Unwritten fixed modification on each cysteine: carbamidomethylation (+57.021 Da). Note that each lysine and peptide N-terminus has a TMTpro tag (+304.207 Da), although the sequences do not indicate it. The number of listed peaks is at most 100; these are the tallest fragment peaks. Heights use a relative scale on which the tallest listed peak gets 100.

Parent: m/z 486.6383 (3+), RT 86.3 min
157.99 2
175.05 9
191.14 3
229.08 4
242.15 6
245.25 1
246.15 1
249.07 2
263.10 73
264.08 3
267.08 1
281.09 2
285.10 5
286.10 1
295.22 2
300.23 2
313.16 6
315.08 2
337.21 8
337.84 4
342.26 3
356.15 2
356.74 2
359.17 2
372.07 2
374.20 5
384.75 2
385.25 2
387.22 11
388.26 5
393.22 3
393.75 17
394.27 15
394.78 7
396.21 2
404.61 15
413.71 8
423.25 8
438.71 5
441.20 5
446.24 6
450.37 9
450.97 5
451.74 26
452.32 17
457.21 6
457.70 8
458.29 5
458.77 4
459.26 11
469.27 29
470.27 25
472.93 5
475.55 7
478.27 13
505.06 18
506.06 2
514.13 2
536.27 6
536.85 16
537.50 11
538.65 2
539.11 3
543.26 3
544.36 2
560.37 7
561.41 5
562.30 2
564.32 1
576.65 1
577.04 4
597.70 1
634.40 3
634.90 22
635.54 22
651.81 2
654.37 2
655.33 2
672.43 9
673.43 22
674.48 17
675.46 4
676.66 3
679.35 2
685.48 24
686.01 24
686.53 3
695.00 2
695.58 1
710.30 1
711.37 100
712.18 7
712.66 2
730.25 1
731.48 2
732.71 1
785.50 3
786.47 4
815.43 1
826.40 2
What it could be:
1. ALALLERPVTA (99%)
Molecular formula: C60[13C]7H117N15[15N]2O18
Calculated mass: 1456.8938 Da
Precursor error: -0.5 ppm
Share of listed intensity explained: 21%
Backbone bonds with an ion: 6 of 10
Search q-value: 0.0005
Protein match: tRNA dimethylallyltransferase (miaA, A0A291QHE3)
Protein's organism: Streptomyces formicae
Annotated peaks: 191.14 (y2), 387.22 (y4), 543.26 (y5), 672.43 (y6), 785.50 (y7), 560.37 (b3), 673.43 (b4), 786.47 (b5), 394.27 (b5++), 634.90 (b9++), 263.10 (y5-H2O++ or b5+++)

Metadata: organism=Streptomyces formicae. Peptides were produced with trypsin as the protease. Recorded with CID fragmentation (instrument: Orbitrap Eclipse). Fragment masses are of low resolution, good to about 0.5 m/z.